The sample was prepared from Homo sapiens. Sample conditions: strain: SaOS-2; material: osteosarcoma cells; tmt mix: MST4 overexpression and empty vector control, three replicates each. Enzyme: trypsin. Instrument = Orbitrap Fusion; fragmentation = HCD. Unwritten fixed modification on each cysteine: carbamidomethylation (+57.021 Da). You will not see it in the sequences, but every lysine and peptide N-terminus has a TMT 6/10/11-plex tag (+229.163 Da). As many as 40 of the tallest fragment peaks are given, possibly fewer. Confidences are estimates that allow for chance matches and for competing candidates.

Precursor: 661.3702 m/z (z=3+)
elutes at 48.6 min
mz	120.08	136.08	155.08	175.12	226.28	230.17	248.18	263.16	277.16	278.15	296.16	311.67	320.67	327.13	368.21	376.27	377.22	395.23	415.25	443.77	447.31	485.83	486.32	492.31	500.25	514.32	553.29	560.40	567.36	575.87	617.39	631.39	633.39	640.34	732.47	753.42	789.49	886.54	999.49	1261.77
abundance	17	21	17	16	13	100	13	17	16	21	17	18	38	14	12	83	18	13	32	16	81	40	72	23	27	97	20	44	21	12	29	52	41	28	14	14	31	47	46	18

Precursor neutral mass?
The value is 1981.089 Da, the product of (m/z − 1.00728) and 3.

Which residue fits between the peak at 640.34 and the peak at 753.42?
Spacing 113.08 -> leucine or isoleucine (L/I), residue mass 113.08.

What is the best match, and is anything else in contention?
WHSLMDPPGTALAK
P(correct): 0.99

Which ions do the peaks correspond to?
internal-PG 155.08 | cleaved tag 230.17 | b2^2 277.16 | b3-H2O^2 311.67 | b3^2 320.67 | b4-H2O^2 368.21 | y1 376.27 | b4^2 377.22 | y2 447.31 | y8^2 492.31 | b6^2 500.25 | y3 560.40 | b3 640.34 | b4 753.42 | y7 886.54 | b6 999.49